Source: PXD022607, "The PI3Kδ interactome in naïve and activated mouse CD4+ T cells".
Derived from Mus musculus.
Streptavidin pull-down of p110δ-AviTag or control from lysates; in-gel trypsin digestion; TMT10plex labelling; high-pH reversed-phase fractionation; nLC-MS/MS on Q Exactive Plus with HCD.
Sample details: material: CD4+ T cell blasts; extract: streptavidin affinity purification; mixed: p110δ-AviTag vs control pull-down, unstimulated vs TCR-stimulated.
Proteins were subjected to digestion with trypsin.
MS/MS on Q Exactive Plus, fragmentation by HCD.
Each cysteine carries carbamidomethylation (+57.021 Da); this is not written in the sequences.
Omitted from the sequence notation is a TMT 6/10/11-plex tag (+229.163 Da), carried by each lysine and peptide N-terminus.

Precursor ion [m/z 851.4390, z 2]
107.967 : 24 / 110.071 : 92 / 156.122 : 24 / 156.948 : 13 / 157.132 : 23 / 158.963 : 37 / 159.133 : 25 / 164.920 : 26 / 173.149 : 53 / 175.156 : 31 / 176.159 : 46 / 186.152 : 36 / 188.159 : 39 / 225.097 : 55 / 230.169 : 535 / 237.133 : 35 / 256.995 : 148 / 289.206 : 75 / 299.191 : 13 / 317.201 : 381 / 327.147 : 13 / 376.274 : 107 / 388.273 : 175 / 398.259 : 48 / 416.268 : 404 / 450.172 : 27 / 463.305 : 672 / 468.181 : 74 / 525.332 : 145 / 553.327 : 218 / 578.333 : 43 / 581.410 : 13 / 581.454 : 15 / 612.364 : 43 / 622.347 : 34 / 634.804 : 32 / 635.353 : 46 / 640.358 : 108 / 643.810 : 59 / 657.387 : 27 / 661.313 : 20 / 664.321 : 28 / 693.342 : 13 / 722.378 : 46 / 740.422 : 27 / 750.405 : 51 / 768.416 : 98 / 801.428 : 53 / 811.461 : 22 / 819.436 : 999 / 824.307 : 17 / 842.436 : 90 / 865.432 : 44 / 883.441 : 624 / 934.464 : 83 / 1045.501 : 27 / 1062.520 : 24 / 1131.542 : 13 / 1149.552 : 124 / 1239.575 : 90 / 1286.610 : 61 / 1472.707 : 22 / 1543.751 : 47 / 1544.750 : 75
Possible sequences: {"SVHSQDPSGDSK": 0.99}
Modifications: only the fixed ones | Precursor error: -5.9 ppm | Bonds covered: 11 of 11 | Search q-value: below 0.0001 | Source protein: Transcriptional regulator Kaiso (Zbtb33, Q8BN78) | Protein positions: 569-580 | Observed mass: 1700.863 Da | Order not fixed by the main ion series: none
Fragment ions:
107.967 : 24 [unassigned] / 110.071 : 92 [H immonium] / 156.122 : 24 [unassigned] / 156.948 : 13 [unassigned] / 157.132 : 23 [unassigned] / 158.963 : 37 [unassigned] / 159.133 : 25 [unassigned] / 164.920 : 26 [unassigned] / 173.149 : 53 [unassigned] / 175.156 : 31 [unassigned] / 176.159 : 46 [unassigned] / 186.152 : 36 [unassigned] / 188.159 : 39 [unassigned] / 225.097 : 55 [internal HS] / 230.169 : 535 [intact tag] / 237.133 : 35 [internal VH] / 256.995 : 148 [unassigned] / 289.206 : 75 [a1] / 299.191 : 13 [unassigned] / 317.201 : 381 [b1] / 327.147 : 13 [unassigned] / 376.274 : 107 [y1] / 388.273 : 175 [a2] / 398.259 : 48 [b2-H2O] / 416.268 : 404 [b2] / 450.172 : 27 [unassigned] / 463.305 : 672 [y2] / 468.181 : 74 [internal HSQD] / 525.332 : 145 [a3] / 553.327 : 218 [b3] / 578.333 : 43 [y3] / 581.410 : 13 [unassigned] / 581.454 : 15 [unassigned] / 612.364 : 43 [a4] / 622.347 : 34 [b4-H2O] / 634.804 : 32 [y10-H2O++] / 635.353 : 46 [y4] / 640.358 : 108 [b4] / 643.810 : 59 [y10++] / 657.387 : 27 [unassigned] / 661.313 : 20 [unassigned] / 664.321 : 28 [unassigned] / 693.342 : 13 [y11++] / 722.378 : 46 [y5] / 740.422 : 27 [a5] / 750.405 : 51 [b5-H2O] / 768.416 : 98 [b5] / 801.428 : 53 [y6-H2O] / 811.461 : 22 [unassigned] / 819.436 : 999 [y6] / 824.307 : 17 [unassigned] / 842.436 : 90 [parent-H2O++] / 865.432 : 44 [b6-H2O] / 883.441 : 624 [b6] / 934.464 : 83 [y7] / 1045.501 : 27 [y8-NH3] / 1062.520 : 24 [y8] / 1131.542 : 13 [y9-H2O] / 1149.552 : 124 [y9] / 1239.575 : 90 [b10] / 1286.610 : 61 [y10] / 1472.707 : 22 [unassigned] / 1543.751 : 47 [unassigned] / 1544.750 : 75 [unassigned]